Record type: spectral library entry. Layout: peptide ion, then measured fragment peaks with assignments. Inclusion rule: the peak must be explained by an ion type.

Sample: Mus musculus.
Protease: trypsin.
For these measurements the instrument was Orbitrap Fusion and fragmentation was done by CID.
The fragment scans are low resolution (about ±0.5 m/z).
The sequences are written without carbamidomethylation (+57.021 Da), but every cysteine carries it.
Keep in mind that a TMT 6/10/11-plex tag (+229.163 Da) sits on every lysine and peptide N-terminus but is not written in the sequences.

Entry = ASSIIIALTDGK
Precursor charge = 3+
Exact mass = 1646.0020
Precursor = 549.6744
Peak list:
376.50,147 [y1]
377.44,29 [y1 iso1]
433.40,587 [y2]
434.39,135 [y2 iso1]
443.61,487 [b7^2+]
500.07,999 [b8^2+]
530.36,109 [y8^2+ or y3-H2O]
541.39,364 [b9-H2O^2+]
543.91,686 [parent-H2O^3+]
599.22,252 [b10-H2O^2+]
608.19,218 [b10^2+]
631.43,64 [y4-H2O]
636.73,164 [b11^2+]
649.43,213 [y4]
650.45,35 [y4 iso1]
701.44,70 [b5]
702.39,39 [b5 iso1]
814.47,78 [b6]
815.45,37 [b6 iso1]
885.56,76 [b7]
886.63,40 [b7 iso1]
Confidence: 99%

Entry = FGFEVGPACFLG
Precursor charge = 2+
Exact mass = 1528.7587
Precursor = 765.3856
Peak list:
336.33,117 [y3]
496.25,174 [y4]
581.39,215 [b3]
582.50,84 [b3 iso1]
646.31,136 [y6-H2O]
664.40,279 [y6]
665.42,99 [y6 iso1]
710.42,460 [b4]
711.44,175 [b4 iso1]
721.34,999 [y7]
722.40,557 [y7 iso1]
809.41,978 [b5]
820.36,306 [y8]
821.36,175 [y8 iso1]
866.37,244 [b6]
949.35,119 [y9]
1034.39,256 [b8]
1035.43,206 [b8 iso1]
1194.40,210 [b9]
1341.43,145 [b10]
Confidence: 99%

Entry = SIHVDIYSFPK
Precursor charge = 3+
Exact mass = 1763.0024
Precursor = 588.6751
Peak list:
376.46,45 [y1]
391.53,161 [b5^2+]
448.09,295 [b6^2+]
473.43,776 [y2]
474.44,167 [y2 iso1]
529.61,321 [b7^2+]
564.12,423 [b8-H2O^2+]
567.56,37 [b3]
573.10,277 [b8^2+]
620.44,100 [y3]
621.36,36 [y3 iso1]
637.69,999 [b9-H2O^2+]
646.71,175 [b9^2+]
707.53,130 [y4]
870.56,61 [y5]
871.55,22 [y5 iso1]
894.59,12 [b6]
Confidence: 99%